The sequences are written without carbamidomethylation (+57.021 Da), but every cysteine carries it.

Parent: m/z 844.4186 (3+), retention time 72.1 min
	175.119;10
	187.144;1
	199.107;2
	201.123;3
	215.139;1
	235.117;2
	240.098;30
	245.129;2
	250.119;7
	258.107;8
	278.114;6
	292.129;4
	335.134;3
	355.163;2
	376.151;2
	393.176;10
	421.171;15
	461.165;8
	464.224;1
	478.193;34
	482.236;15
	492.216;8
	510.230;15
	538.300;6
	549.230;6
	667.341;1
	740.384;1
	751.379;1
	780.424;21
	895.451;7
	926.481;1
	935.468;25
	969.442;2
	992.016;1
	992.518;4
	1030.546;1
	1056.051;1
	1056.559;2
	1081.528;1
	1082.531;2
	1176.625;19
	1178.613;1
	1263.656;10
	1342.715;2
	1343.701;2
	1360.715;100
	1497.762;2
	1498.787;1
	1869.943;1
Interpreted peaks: y12 at 1360.715, b4 at 478.193, b2-H2O at 240.098, y17^2+ at 935.468, y6 at 780.424, y10 at 1176.625, b3 at 421.171, int PTSSH at 510.230, y1 at 175.119, y11 at 1263.656, a3 at 393.176, b4-NH3 at 461.165, b2 at 258.107, int NY-CO at 250.119, y7 at 895.451, y4 at 538.300, b5 at 549.230, int NY at 278.114, int YGA at 292.129, int IS at 201.123, int NYG at 335.134, y13 at 1497.762, y12-H2O at 1342.715, y20^2+ 13C at 1056.559, int HP at 235.117, y12-NH3 at 1343.701, int PT at 199.107, y20^2+ at 1056.051, y5 at 667.341, y18^2+ at 992.016, y13-H2O^2+ at 740.384, y17 at 1869.943
Candidates:
* (+42.01)-TNYGAIPTSSHPSPAIDLEYISR [0.99]
Monoisotopic mass: 2530.2340 Da
Bond coverage: 14 of 22
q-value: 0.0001
Observed mass: 2530.234 Da
Order not fixed by the main ion series: T1-N2, P7-S10, P14-I16, Y20-S22

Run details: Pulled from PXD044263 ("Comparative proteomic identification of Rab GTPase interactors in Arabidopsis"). The sample under study is from Arabidopsis thaliana. Sample details: strain: Col-0; material: roots; treatment: naphthyl acetic acid; dose: 5 µM; time: 3 days after treatment (17 days growth); medium: 0.3x Murashige and Skoog, 1% sucrose, liquid; extract: anti-GFP co-immunoprecipitation of crosslinked microsomes. Protease used: trypsin. Instrument used: Q Exactive.